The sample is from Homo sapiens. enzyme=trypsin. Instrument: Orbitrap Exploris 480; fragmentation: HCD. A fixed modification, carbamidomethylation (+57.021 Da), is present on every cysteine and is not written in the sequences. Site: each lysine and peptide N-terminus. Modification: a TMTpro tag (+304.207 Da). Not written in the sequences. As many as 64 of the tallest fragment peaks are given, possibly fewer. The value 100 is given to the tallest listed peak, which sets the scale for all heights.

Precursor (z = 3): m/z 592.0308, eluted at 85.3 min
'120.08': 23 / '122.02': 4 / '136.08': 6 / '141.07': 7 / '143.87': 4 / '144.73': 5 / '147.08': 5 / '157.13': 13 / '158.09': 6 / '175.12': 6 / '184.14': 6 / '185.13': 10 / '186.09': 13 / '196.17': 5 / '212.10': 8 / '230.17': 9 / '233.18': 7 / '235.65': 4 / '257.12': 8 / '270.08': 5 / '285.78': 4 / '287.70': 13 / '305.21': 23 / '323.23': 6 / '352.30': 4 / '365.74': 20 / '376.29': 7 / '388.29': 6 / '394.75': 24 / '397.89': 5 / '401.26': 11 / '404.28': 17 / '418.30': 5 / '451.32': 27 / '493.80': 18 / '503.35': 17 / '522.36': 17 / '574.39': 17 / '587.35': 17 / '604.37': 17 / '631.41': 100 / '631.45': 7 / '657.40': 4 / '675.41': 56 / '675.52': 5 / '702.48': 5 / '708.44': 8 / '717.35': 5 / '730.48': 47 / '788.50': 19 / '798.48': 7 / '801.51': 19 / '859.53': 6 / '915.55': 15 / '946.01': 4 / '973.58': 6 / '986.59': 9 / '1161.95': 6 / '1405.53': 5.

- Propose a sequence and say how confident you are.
  VVAGVANALAH(+15.99)K 0.90

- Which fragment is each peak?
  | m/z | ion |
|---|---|
| 157.13 | int AL-28 |
| 158.09 | int AN-28 |
| 185.13 | int AL |
| 186.09 | int AN |
| 257.12 | int ANA |
| 305.21 | whole tag |
| 376.29 | a1 |
| 394.75 | y4^2+ |
| 404.28 | b1 |
| 451.32 | y1 |
| 503.35 | b2 |
| 574.39 | b3 |
| 587.35 | y2-17 |
| 604.37 | y2 |
| 631.41 | b4 |
| 657.40 | y3-18 |
| 675.41 | y3 |
| 702.48 | a5 |
| 730.48 | b5 |
| 788.50 | y4 |
| 801.51 | b6 |
| 859.53 | y5 |
| 915.55 | b7 |
| 973.58 | y6 |
| 986.59 | b8 |

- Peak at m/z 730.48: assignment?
  The peak at m/z 730.48 is assigned to b5, which represents the first 5 residues (VVAGV), charge 1+.